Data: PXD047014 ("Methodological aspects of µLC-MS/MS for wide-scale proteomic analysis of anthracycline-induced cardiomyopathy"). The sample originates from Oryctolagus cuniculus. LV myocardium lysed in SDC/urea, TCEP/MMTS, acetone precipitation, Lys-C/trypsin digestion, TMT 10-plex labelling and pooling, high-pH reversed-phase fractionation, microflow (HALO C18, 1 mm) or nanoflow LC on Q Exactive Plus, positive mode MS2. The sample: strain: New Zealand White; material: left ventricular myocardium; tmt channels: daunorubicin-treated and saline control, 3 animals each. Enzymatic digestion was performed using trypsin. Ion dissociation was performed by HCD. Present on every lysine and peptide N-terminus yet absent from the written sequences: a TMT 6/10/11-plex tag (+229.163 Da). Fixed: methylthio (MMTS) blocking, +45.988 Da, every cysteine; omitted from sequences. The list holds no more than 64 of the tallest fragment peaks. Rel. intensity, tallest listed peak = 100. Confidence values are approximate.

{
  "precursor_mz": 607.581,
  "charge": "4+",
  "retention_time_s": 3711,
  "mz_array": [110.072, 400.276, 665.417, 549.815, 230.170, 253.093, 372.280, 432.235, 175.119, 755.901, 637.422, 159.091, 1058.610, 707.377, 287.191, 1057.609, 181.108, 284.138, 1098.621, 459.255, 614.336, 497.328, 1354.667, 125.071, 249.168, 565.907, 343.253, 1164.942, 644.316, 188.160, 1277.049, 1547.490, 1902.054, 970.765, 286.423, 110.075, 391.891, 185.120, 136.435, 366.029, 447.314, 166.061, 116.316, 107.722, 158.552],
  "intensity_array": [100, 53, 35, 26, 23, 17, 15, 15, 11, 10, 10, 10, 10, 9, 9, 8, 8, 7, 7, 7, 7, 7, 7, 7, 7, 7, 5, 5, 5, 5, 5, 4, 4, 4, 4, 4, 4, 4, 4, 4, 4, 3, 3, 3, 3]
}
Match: GLPPAHDPWEPKPDWAR - 99%
Modified residues: only the fixed ones | Molecular formula: C108[13C]8H169N27[15N]2O28 | Calculated mass: 2426.2901 Da | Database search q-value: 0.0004 | From protein: Na(+)/H(+) exchange regulatory cofactor NHE-RF2 (NHERF2, Q8SQG9) | Location: 111-127 | Order not shown by the fragments: P4-A5, H6-D7, P11-K12, P13-D14, W15-A16
Peak annotations:
- imm. H, 110.07
- b2, 400.28
- b5, 665.42
- y7(2+), 549.82
- intact tag, 230.17
- int. HD, 253.09
- a2, 372.28
- y3, 432.24
- y1, 175.12
- y10(2+), 755.90
- a5, 637.42
- imm. W, 159.09
- y9(2+), 707.38
- b1, 287.19
- int. PW, 284.14
- y7, 1098.62
- b7(2+), 459.26
- y8(2+), 614.34
- b3, 497.33
- y5, 644.32